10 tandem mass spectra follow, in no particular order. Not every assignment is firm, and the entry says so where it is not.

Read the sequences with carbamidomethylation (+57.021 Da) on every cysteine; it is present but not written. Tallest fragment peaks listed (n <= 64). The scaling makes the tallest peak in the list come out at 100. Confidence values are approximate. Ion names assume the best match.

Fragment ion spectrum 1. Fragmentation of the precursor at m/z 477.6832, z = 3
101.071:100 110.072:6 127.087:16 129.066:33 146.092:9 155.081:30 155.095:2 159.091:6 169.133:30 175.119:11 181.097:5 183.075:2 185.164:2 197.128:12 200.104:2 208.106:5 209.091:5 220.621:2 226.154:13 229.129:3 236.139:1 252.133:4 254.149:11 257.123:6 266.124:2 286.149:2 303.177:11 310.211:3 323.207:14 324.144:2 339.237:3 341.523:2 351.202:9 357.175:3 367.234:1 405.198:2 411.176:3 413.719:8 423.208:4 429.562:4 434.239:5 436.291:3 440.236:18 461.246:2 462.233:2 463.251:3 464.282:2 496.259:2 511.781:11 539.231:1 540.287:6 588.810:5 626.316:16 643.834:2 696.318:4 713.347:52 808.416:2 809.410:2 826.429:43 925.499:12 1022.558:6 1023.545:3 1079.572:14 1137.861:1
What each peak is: no assignments
Candidates: unidentified

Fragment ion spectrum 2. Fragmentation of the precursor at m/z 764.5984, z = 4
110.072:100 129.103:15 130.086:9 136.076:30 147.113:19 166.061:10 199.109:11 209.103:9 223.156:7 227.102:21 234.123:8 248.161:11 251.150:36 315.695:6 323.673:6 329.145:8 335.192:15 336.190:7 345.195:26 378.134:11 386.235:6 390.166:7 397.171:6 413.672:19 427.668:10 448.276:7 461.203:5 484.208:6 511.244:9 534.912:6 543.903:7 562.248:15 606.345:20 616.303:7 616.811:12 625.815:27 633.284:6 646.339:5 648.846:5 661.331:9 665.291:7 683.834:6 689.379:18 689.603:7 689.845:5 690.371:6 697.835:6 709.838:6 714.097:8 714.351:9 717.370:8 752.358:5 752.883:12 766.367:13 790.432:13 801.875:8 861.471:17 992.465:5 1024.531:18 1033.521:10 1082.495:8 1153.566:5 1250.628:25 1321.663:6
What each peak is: no assignments
Candidates: unknown

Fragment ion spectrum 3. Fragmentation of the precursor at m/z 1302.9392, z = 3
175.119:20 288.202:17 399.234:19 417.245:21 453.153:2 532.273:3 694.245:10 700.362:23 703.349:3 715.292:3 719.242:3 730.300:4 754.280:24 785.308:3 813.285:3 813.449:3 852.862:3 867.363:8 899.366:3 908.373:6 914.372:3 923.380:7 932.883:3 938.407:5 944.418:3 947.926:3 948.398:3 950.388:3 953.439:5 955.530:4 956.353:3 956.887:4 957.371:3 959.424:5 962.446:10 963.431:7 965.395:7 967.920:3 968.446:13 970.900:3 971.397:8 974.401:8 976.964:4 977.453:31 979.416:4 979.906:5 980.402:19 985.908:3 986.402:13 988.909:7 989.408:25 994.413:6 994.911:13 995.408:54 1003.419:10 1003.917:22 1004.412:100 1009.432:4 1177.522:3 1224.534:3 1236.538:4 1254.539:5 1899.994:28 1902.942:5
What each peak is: no assignments
Candidates: unknown

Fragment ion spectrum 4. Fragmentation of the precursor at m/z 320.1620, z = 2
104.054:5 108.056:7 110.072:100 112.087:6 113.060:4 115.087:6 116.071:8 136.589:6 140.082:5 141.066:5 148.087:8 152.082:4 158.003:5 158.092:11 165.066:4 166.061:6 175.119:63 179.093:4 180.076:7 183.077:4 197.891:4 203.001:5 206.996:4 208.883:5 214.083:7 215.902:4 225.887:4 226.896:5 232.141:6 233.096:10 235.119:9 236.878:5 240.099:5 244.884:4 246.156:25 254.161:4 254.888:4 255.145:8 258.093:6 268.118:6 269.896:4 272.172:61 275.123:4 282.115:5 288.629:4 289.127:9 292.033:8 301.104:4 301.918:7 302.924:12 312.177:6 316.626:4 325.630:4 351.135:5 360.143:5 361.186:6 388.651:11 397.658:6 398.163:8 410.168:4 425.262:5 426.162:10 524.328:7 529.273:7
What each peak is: no assignments
Candidates: no confident match

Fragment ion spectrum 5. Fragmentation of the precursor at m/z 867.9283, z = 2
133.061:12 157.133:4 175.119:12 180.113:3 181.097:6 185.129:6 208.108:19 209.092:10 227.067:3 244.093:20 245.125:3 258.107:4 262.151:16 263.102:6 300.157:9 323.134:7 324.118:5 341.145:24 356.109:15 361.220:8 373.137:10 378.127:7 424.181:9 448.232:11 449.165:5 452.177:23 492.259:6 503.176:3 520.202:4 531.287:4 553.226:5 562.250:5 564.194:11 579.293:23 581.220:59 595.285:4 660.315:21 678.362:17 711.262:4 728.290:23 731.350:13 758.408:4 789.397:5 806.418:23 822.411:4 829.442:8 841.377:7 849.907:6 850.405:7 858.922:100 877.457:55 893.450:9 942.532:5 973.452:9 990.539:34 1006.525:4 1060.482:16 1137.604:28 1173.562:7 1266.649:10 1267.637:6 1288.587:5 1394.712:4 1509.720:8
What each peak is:
y1 175.119
y2 262.151
y3 361.220
y4 492.259
y5 579.293
y6 678.362
y7 806.418
y8 877.457
y9 990.539
y10 1137.604
y11 1266.649
y12 1394.712
b3 341.145
y2-17 245.125
y7-17 789.397
b2-18 208.108
b2-17 209.092
b3-18 323.134
b3-17 324.118
b4-17 452.177
b5-17 581.220
b6-17 728.290
b7-17 841.377
parent-18(2+) 858.922
internal LA-28 157.133
internal LA 185.129
internal DQ 244.093
internal QE 258.107
internal DQE 373.137
internal DQEF 520.202
Candidates:
  QPDQEFLAQVSMVSR | 0.99
Calculated monoisotopic mass: 1733.8407 Da
Backbone bonds with an ion: 12 of 14

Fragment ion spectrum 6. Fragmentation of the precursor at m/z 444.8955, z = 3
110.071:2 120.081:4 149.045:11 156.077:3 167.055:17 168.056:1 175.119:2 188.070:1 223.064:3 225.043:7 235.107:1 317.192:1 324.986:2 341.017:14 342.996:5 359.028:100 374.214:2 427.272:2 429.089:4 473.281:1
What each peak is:
y1 175.119
y3 374.214
y4 473.281
immonium H 110.071
immonium F 120.081
Candidates:
  HMTITEFVAQR | 0.65

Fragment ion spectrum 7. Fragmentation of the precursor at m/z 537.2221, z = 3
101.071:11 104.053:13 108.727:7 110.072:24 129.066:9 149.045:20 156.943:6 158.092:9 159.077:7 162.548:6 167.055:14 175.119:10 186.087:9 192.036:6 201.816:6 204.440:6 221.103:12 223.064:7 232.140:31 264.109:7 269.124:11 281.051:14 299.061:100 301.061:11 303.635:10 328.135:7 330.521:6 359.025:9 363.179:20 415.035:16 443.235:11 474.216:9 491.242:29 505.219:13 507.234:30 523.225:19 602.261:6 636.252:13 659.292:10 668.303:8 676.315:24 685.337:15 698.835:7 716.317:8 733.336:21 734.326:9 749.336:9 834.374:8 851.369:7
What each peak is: no assignments
Candidates: unknown

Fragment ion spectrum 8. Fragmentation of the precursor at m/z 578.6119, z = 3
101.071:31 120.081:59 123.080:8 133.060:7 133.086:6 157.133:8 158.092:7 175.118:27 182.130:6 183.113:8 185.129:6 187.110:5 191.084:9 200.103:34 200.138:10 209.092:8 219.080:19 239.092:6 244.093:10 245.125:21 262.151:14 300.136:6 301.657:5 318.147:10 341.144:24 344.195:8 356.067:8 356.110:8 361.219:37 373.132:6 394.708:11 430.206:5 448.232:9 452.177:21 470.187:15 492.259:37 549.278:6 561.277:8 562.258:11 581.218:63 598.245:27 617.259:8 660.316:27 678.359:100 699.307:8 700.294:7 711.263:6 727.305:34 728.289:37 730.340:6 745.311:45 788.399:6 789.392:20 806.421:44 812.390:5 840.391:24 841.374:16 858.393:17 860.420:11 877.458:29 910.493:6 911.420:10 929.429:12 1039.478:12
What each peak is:
y1 175.118
y2 262.151
y3 361.219
y4 492.259
y6 678.359
y7 806.421
b2 209.092
b4 452.177
b5 581.218
b6 728.289
b7 841.374
y1-17 158.092
y2-17 245.125
y3-17 344.195
y5-18 561.277
y7-17 789.392
y7-18(2+) 394.708
b6-17 711.263
a6 700.294
internal SM-28 191.084
internal SM 219.080
internal DQ 244.093
internal VSM-18 300.136
internal VSM 318.147
internal PDQ 341.144
internal DQE 373.132
internal PDQE 470.187
internal PDQEF 617.259
internal PDQEFL 730.340
immonium Q 101.071
immonium F 120.081
Candidates:
  (pyro)-QPDQEFLSQVSMVSR | 0.99
Calculated monoisotopic mass: 1732.8090 Da
Backbone bonds with an ion: 11 of 14

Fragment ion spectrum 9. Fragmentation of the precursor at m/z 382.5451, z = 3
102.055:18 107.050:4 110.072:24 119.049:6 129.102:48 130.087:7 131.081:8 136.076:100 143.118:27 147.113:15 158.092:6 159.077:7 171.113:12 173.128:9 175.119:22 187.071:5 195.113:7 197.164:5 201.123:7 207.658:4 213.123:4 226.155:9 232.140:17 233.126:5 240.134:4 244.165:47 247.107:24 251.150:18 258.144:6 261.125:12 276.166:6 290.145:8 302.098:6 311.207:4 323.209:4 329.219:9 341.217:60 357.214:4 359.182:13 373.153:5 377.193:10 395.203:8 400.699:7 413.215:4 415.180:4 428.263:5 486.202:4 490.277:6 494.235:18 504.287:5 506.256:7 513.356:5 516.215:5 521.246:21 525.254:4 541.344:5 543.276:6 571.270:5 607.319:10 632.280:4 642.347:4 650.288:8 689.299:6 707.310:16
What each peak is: no assignments
Candidates: no confident match

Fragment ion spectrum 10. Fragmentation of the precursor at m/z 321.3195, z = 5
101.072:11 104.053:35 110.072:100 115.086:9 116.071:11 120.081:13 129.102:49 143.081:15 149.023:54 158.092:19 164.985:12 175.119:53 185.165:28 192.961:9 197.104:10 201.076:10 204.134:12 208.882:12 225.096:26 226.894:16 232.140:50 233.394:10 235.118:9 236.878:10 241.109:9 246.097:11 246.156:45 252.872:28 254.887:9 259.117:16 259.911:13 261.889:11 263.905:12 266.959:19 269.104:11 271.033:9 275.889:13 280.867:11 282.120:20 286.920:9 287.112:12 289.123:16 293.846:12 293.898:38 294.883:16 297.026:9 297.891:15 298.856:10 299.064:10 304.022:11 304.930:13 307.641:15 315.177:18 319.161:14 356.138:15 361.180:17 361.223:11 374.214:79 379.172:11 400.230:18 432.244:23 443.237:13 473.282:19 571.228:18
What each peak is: no assignments
Candidates: not identified

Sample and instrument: Enzymatic digestion was performed using trypsin. Acquisition: HCD on Q Exactive HF.